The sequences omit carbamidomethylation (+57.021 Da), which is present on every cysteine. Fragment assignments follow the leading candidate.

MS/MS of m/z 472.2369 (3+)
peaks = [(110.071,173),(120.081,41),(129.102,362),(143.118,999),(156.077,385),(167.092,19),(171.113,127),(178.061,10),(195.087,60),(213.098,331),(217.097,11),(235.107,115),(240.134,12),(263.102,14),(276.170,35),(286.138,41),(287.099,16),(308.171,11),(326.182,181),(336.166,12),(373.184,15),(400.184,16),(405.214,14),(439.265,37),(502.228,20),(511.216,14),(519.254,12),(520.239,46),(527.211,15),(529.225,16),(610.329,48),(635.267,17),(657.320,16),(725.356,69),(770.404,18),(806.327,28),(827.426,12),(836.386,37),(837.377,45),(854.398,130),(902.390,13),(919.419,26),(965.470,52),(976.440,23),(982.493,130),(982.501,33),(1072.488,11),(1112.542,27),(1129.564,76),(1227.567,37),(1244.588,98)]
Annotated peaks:
1244.588	y10
171.113	b2 +AV
405.214	b4 +FS
519.254	b5 +N
129.102	y1-H2O
1227.567	y10-NH3
502.228	b5-NH3
143.118	a2
120.081	immonium F
Candidate sequences:
* AVFSNIWETGYK (very likely)
PTMs: none | Calculated monoisotopic mass: 1413.6929 Da | Precursor error: -2.8 ppm | Intensity explained: 42% | From protein: SusD-like starch-binding protein associating with outer membrane (BKM63_00120, A0A1J7CCV1) | Protein positions: 101-112 | Taxon: Flavobacterium johnsoniae

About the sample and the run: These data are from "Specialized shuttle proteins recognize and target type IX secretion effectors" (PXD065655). Sample: Flavobacterium johnsoniae. Recorded for this sample: strain: CJ1827 (streptomycin-resistant derivative of ATCC 17061); material: cell lysate; medium: Casitone Yeast Extract (CYE); extract: anti-GFP co-immunoprecipitation after DSSO cross-linking. Proteins were subjected to digestion with trypsin. Run on Q Exactive Plus. Fragments with a clear isotope pattern were recalculated as singly charged ions.